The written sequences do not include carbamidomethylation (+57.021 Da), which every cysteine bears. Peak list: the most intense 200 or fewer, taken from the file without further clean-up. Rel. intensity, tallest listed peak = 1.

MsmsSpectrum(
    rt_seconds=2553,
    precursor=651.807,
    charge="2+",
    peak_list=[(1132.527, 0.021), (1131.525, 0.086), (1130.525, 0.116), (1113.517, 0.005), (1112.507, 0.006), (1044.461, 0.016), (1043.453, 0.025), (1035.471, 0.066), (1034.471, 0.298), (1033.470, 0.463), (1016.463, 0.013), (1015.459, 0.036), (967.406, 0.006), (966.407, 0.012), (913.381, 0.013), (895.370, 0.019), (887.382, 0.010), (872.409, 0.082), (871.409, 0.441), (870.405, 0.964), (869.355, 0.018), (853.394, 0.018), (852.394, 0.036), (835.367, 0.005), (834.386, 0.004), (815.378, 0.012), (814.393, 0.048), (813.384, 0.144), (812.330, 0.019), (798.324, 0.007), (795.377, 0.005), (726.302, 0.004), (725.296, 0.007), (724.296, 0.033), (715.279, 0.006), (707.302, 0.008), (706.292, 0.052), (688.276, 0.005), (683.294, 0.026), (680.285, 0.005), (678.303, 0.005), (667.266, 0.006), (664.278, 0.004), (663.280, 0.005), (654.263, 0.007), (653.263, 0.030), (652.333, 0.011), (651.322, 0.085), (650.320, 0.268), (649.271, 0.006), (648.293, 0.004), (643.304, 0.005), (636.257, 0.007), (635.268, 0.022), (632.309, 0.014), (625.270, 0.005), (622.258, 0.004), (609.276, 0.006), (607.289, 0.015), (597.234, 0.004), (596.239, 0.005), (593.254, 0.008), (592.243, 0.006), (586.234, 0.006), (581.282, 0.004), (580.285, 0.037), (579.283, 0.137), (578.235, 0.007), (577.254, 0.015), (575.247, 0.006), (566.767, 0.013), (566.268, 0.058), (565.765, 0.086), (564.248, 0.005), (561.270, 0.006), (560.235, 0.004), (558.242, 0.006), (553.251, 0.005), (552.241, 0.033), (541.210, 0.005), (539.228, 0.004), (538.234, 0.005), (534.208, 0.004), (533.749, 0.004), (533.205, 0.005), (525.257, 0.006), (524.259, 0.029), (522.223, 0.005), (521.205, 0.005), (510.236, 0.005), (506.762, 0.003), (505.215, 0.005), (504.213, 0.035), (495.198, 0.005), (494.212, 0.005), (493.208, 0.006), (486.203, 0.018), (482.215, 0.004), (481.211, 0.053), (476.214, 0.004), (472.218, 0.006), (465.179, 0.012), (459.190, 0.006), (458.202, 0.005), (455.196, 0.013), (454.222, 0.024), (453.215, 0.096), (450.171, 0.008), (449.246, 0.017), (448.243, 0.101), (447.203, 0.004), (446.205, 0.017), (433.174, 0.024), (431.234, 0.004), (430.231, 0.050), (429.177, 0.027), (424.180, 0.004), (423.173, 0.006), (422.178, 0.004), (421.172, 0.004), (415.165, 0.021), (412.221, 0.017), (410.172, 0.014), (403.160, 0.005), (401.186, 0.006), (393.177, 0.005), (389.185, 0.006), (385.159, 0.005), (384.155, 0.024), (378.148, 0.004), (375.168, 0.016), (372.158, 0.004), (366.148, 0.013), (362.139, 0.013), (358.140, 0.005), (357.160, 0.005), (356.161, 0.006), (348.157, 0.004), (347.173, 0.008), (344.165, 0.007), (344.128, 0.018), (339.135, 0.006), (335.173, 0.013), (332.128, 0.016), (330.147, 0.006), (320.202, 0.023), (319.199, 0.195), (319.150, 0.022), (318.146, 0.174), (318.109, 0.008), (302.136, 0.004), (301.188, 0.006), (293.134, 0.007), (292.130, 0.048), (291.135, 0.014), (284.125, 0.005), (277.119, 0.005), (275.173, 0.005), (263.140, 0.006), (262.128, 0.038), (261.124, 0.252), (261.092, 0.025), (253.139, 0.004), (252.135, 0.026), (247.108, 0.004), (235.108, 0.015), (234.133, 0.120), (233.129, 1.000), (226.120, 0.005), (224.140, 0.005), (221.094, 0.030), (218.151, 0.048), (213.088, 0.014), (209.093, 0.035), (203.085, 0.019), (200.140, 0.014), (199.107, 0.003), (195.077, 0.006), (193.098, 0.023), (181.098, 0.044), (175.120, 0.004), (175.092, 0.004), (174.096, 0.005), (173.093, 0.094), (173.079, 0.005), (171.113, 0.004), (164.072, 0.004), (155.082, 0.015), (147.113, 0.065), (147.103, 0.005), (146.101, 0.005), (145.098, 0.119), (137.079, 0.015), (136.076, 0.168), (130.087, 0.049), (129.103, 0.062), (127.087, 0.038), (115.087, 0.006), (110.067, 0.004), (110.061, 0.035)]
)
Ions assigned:
mz,ion
147.11,y1 +K
218.15,y2 +A
319.20,y3 +T
448.24,y4 +E
579.28,y5 +M
813.38,y7 +YA
870.41,y8 +G
1033.47,y9 +Y
1130.53,y10 +P
565.77,y10++
173.09,b2 +AT
129.10,y1-H2O
130.09,y1-NH3
200.14,y2-H2O
301.19,y3-H2O
430.23,y4-H2O
561.27,y5-H2O
632.31,y6-H2O
795.38,y7-H2O
852.39,y8-H2O
1015.46,y9-H2O
1112.51,y10-H2O
607.29,y11-H2O++
155.08,b2-H2O
252.14,b3-H2O
472.22,b5-H2O
966.41,b9-H2O
145.10,a2
171.11,TP-CO internal
175.09,AM-CO internal
181.10,TP-H2O internal
193.10,YG-CO internal
199.11,TP internal
203.09,AM internal
221.09,YG internal
233.13,PY-CO internal
235.11,YA internal
261.09,ME internal
261.12,PY internal
284.13,ETA-H2O internal
292.13,GYA internal
302.14,ETA internal
318.15,PYG internal
332.13,AME internal
344.13,MET-H2O internal
362.14,MET internal
366.15,YAM internal
384.16,YGY internal
423.17,GYAM internal
433.17,AMET internal
455.20,YGYA internal
481.21,PYGY internal
136.08,imm Y
137.08,imm Y iso1
146.10,a2 iso1
174.10,b2 iso1
234.13,PY-CO internal iso1
253.14,b3-H2O iso1
262.13,PY internal iso1
293.13,GYA internal iso1
319.15,PYG internal iso1
320.20,y3 iso1
385.16,YGY internal iso1
424.18,GYAM internal iso1
431.23,y4-H2O iso1
449.25,y4 iso1
482.22,PYGY internal iso1
566.27,y10++ iso1
566.77,y10++ iso2
580.29,y5 iso1
814.39,y7 iso1
853.39,y8-H2O iso1
871.41,y8 iso1
872.41,y8 iso2
967.41,b9-H2O iso1
1016.46,y9-H2O iso1
1034.47,y9 iso1
1035.47,y9 iso2
1113.52,y10-H2O iso1
1131.53,y10 iso1
1132.53,y10 iso2
Proposed sequence: ATPYGYAMETAK
Estimated probability: 99%
Other contenders: none
Mods: none; Monoisotopic mass: 1301.5962 Da; Cleavages seen: 9 of 11; Species: Homo sapiens; Neutral mass: 1301.599 Da

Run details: Organism: Homo sapiens. Fragmentation: HCD.